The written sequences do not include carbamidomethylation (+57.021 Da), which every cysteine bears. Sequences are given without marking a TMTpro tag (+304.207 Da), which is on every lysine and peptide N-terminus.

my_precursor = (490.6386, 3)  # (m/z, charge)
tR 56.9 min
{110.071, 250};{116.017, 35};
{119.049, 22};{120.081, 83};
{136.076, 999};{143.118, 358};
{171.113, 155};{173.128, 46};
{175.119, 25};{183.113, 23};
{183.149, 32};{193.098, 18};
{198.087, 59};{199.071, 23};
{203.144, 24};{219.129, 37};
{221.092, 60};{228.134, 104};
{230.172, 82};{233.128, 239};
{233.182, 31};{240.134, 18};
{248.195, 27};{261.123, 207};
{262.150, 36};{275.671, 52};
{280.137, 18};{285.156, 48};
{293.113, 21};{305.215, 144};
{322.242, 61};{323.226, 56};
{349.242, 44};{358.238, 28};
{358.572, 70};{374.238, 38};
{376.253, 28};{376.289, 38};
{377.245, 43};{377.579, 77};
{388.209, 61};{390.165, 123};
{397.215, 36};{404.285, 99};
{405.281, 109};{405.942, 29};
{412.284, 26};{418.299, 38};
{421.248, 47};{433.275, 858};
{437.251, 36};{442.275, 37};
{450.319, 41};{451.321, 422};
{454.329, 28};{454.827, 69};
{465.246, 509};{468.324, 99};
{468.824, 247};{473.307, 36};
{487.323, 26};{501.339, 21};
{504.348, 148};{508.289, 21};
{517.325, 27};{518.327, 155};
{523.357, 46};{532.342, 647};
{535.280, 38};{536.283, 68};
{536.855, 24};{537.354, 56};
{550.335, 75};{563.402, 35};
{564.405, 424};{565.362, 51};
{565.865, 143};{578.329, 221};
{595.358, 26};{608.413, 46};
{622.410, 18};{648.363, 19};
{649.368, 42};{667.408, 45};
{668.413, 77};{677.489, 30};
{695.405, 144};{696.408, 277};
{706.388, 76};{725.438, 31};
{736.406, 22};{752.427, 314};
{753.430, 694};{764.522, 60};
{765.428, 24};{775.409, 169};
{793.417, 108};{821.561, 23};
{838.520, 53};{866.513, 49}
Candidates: {"CIQSILK": "secure, 99%"}
Mods: only the fixed ones
Elemental formula: C53[13C]14H118N12[15N]4O17S
Share of listed intensity explained: 20%
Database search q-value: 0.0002
Precursor neutral mass: 1468.894 Da
Peak assignments:
- y1, 451.321
- y2, 564.405
- y3, 677.489
- y4, 764.522
- b1, 465.246
- b2, 578.329
- b3, 706.388
- b4, 793.417
- b4-H2O, 775.409
- a1, 437.251
- a2, 550.335
- a4, 765.428
- cleaved tag, 305.215

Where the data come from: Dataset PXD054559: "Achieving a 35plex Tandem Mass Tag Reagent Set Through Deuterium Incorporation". Taxonomy: Homo sapiens. Experimental condition: material: cells. Cleaved with trypsin. Ions fragmented via HCD.